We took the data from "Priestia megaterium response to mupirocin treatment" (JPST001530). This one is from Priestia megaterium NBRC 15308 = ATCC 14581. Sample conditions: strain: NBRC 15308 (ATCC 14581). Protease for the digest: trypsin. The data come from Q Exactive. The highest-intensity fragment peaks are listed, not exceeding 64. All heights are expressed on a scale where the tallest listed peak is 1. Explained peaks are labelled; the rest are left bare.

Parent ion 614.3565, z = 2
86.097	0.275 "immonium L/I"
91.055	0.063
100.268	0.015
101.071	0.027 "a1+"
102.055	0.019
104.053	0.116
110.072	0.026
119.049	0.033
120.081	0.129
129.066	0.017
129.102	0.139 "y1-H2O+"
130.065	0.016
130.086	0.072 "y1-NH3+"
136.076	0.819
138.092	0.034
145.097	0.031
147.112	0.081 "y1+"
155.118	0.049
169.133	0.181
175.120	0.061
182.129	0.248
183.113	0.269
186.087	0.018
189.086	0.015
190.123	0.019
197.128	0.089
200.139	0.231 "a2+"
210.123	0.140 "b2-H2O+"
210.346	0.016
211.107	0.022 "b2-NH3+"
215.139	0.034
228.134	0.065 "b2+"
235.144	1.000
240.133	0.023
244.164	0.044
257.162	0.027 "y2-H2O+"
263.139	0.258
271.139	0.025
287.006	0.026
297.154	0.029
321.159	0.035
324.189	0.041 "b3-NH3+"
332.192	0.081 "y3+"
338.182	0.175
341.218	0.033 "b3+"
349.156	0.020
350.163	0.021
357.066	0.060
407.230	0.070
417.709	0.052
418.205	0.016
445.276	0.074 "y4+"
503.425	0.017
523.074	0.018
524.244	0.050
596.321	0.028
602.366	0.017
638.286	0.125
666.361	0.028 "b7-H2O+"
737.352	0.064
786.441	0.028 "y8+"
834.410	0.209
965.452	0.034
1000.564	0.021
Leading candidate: QVLTANGVLGQK
Probability: 0.99
PTMs: none | Calculated mass: 1226.6983 Da | Precursor error: +0.1 ppm | Matched intensity: 22% | From protein: L,D-transpeptidase catalytic domain protein (BG04_2473, A0A0B6A6Z4) | Organism: Priestia megaterium | Neutral mass: 1226.698 Da | Residues the ladder does not order: Q1-V2, A5-V8, G10-Q11
Probable co-eluting peptide: YVMPVNGEYR (2+), giving 175.120: y1+ | 263.139: b2+ | 338.182: y2+ | 524.244: y4+ | 638.286: y5+ | 737.352: y6+ | 834.410: y7+ | 965.452: y8+